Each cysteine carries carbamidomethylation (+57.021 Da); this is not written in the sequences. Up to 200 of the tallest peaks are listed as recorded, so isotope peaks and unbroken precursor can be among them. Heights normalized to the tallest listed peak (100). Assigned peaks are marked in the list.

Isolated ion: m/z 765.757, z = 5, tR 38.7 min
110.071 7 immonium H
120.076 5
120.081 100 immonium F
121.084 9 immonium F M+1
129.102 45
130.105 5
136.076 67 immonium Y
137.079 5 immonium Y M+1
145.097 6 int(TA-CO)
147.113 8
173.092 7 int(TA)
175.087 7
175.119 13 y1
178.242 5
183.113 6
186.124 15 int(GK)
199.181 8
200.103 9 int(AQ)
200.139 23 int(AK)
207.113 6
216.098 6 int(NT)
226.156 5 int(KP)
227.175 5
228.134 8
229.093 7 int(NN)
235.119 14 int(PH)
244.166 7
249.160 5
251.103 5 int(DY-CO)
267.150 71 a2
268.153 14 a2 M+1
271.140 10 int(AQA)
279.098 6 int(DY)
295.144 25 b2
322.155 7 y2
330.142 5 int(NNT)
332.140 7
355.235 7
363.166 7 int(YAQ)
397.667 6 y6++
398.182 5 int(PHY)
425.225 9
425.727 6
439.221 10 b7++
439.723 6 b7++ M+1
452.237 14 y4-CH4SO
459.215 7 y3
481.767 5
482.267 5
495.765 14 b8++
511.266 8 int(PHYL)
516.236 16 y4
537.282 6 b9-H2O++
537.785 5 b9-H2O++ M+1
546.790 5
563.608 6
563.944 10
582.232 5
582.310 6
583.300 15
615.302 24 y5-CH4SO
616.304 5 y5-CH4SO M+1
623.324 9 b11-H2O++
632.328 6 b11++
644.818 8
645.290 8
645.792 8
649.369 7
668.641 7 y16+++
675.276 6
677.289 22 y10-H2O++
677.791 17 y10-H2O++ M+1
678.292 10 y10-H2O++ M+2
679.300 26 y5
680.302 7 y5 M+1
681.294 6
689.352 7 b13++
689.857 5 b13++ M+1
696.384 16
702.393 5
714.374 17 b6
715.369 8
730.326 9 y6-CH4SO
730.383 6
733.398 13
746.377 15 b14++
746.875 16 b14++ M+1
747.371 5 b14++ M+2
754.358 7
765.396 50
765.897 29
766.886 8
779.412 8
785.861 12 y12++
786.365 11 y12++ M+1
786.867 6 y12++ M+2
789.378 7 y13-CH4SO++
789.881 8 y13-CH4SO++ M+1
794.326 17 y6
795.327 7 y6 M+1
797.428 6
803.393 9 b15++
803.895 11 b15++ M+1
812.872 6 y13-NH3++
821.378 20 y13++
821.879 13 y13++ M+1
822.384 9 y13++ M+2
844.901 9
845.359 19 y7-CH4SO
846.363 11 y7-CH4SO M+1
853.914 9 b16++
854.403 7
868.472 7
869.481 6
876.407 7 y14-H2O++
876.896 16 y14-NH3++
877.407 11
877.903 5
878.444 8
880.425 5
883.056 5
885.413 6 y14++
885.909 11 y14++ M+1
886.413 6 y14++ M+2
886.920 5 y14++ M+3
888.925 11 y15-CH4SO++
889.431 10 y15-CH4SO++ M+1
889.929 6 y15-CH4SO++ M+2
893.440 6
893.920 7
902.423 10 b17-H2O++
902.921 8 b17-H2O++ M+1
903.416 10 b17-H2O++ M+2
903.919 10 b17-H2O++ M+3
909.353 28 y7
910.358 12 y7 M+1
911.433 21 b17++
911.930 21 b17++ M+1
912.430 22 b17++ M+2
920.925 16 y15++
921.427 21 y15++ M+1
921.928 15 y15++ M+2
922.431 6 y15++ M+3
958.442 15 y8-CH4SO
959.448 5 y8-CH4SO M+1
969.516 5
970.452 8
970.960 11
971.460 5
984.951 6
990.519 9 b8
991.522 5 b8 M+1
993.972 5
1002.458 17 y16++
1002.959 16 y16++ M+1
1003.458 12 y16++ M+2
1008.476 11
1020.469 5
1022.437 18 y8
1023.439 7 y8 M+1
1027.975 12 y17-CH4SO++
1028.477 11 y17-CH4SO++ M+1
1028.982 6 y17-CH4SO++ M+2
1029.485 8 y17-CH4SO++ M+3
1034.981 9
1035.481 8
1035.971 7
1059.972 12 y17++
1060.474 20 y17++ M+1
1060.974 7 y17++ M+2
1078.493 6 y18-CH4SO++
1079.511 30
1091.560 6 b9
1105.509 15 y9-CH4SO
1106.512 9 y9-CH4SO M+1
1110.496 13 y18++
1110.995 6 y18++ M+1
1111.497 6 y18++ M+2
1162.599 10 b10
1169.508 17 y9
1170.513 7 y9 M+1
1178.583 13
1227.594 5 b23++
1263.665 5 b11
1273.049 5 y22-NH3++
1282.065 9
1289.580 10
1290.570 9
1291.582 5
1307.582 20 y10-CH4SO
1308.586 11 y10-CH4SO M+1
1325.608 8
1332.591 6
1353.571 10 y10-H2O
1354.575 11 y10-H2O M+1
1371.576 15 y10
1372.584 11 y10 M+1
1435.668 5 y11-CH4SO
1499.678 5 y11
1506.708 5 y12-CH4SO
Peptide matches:
1) FFGKPHYLTATGGNNTDYAQAAKW(ox)FIDDYGHM(ox)R - 90%
PTMs: oxidation on W24 and oxidation on M32
Share of listed intensity explained: 71%
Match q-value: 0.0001
From protein: Uncharacterized protein (CTI18_03575, A0A2G8IAC2)
Observed mass: 3823.749 Da
Stretches of unproven order: G3-H6

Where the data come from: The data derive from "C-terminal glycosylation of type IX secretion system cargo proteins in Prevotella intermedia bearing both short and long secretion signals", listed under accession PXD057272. The analysed material came from Prevotella intermedia ATCC 25611 = DSM 20706. Sample conditions: strain: ATCC 25611; medium: brain-heart infusion and tryptic soy broth with hemin, vitamin K and cysteine; time: 24 h growth. The proteins underwent trypsin digestion. The measurements were made on Orbitrap Fusion Lumos.